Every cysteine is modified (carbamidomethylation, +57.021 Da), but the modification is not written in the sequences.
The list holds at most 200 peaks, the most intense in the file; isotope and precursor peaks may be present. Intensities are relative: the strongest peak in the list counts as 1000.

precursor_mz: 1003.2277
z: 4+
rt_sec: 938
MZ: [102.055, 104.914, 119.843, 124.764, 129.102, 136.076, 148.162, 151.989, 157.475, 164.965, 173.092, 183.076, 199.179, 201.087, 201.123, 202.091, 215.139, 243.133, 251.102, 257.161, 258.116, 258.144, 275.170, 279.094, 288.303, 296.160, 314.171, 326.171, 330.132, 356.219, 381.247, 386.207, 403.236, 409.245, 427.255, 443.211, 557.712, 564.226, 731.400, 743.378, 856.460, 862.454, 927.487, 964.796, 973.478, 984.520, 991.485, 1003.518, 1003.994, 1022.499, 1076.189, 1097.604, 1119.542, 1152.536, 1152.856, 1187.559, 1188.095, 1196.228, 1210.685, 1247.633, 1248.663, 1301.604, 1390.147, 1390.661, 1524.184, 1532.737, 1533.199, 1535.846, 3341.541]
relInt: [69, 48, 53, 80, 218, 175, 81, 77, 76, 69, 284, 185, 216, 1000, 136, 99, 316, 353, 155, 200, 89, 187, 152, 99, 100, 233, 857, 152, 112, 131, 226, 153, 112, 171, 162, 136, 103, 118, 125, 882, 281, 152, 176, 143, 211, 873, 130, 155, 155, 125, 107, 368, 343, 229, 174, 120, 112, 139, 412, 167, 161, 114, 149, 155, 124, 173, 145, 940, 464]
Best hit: EALIEIDYGDLCEDLKDAQAEEEIKQEMNTLQQK
Chance of being right: 0.90
PTMs: only the fixed ones
Chemical formula: C169H273N43O65S2
Calculated monoisotopic mass: 4008.8820 Da
Mass error: -0.1 ppm
Cleavages seen: 12 of 33
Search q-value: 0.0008
Observed mass: 4008.882 Da
Residues the ladder does not order: E1-A2, E5-I6, Y8-D10, L11-I24, K25-Q26, N29-L31, Q33-K34
Annotation: 102.055 [a1]; 129.102 [y1-18]; 136.076 [imm Y]; 173.092 [a2]; 183.076 [b2-18]; 201.087 [b2]; 202.091 [b2 iso1]; 257.161 [y2-18]; 258.144 [y2-17]; 275.170 [y2]; 296.160 [b3-18]; 314.171 [b3]; 330.132 [int(AEE)]; 356.219 [int(LIE)]; 386.207 [y3-17]; 403.236 [y3]; 409.245 [b4-18]; 427.255 [b4]; 731.400 [y6]; 862.454 [y7]; 973.478 [y8-18]; 991.485 [y8]; 1076.189 [y27(3+)]; 1119.542 [b10]; 1187.559 [b21-18(2+)]; 1247.633 [y10]; 3341.541 [y28]

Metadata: The protein sample was treated with trypsin for digestion. Instrument used: Orbitrap Fusion Lumos.